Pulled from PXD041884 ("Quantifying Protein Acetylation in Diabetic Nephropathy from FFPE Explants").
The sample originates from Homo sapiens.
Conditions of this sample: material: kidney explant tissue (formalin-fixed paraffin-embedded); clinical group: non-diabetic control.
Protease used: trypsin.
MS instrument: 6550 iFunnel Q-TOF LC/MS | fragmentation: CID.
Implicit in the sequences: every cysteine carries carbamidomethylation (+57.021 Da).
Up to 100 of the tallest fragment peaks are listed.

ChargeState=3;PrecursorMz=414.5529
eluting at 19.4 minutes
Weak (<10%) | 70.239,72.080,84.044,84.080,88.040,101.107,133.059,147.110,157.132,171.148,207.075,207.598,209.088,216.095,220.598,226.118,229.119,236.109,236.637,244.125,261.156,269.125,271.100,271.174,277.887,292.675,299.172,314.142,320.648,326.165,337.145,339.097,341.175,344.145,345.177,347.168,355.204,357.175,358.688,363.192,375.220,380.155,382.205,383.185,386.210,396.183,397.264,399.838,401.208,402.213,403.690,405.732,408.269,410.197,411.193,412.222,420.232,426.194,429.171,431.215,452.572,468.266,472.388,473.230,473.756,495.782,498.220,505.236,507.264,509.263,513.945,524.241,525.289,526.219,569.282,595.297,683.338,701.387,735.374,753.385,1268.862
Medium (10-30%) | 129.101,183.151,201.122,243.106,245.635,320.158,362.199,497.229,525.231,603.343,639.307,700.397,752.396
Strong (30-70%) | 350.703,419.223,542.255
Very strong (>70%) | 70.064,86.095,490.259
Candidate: LDQGGAPLAGTNK
Chance of being right: 0.99
Molecular formula: C52H88N16O19; Theoretical neutral mass: 1240.6412 Da; Share of listed intensity explained: 65%; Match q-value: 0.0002; Protein match: Fructose-bisphosphate aldolase B (ALDOB, P05062); Location: 109-121; Residues whose order the peaks leave open: L1-D2, G4-A6
Ions assigned: y1 at 147.11; y2 at 261.16; y3 at 362.20; y4 at 419.22; y5 at 490.26; y5^2+ at 245.64; y6 at 603.34; y7 at 700.40; y7^2+ at 350.70; y11^2+ at 507.26; b2 at 229.12; b3 at 357.18; b6 at 542.26; b7 at 639.31; b8 at 752.40; y1-H2O at 129.10; y2-NH3 at 244.13; y3-NH3 at 345.18; y4-H2O at 401.21; y5-NH3 at 473.23; y9-H2O^2+ at 405.73; b4-H2O at 396.18; b6-H2O at 524.24; b6-NH3 at 525.23; b8-NH3 at 735.37; a2 at 201.12; int(GAP) at 226.12; int(QGG) at 243.11; int(QGGA) at 314.14; imm P at 70.06; imm Q-NH3 at 84.04; imm K-NH3 at 84.08; imm L/I at 86.10; imm D at 88.04; imm K at 101.11